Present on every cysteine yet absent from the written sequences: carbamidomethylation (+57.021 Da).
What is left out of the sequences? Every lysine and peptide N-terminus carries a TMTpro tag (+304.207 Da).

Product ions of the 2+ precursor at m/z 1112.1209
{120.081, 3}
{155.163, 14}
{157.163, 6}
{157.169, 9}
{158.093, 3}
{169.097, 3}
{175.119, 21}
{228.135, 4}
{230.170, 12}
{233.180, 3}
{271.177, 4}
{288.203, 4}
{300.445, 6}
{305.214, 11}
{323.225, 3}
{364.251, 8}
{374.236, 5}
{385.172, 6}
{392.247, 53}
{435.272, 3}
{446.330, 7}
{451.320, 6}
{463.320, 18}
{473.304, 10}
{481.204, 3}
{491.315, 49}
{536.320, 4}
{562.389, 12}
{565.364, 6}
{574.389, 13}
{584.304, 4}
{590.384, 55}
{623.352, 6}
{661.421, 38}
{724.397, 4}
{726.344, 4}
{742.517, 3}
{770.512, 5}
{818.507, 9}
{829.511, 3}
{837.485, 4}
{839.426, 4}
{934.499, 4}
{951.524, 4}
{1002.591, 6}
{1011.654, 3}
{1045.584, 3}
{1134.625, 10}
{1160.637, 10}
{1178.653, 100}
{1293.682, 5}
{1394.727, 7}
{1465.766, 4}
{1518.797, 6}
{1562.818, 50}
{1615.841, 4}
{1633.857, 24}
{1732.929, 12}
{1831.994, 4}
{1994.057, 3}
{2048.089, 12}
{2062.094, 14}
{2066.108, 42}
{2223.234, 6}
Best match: SVVAPATDGGLNLTSTFLR [confident]
Modified residues: only the fixed ones
Theoretical neutral mass: 2222.2231 Da
Precursor mass error: +1.8 ppm
Intensity explained: 72%
Bonds covered: 16 of 18
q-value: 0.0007
From protein: Prostaglandin-H2 D-isomerase (PTGDS, P41222)
Position in protein: 67-85
Neutral mass: 2222.227 Da
Ions assigned: 175.119: y1 +R; 288.203: y2 +L; 435.272: y3 +F; 536.320: y4 +T; 623.352: y5 +S; 724.397: y6 +T; 837.485: y7 +L; 951.524: y8 +N; 1178.653: y11 +GGL; 1293.682: y12 +D; 1394.727: y13 +T; 1465.766: y14 +A; 1562.818: y15 +P; 1633.857: y16 +A; 1732.929: y17 +V; 1831.994: y18 +V; 392.247: b1 +S; 491.315: b2 +V; 590.384: b3 +V; 661.421: b4 +A; 829.511: b6 +PA; 1045.584: b8 +TD; 158.093: y1-NH3; 271.177: y2-NH3; 934.499: y8-NH3; 1160.637: y11-H2O; 1615.841: y16-H2O; 473.304: b2-H2O; 364.251: a1; 463.320: a2; 562.389: a3; 2223.234: precursor; 169.097: int(AP); 228.135: int(LN); 385.172: int(PATD); 120.081: F immonium; 305.214: whole tag

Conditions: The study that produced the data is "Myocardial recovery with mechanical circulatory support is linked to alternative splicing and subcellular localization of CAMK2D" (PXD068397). In terms of species, the sample is from Homo sapiens. Digested with trypsin. Spectra were acquired on Q Exactive HF-X. Peaks come from MaxQuant's processed lists, in which most multiply charged fragments are given as 1+.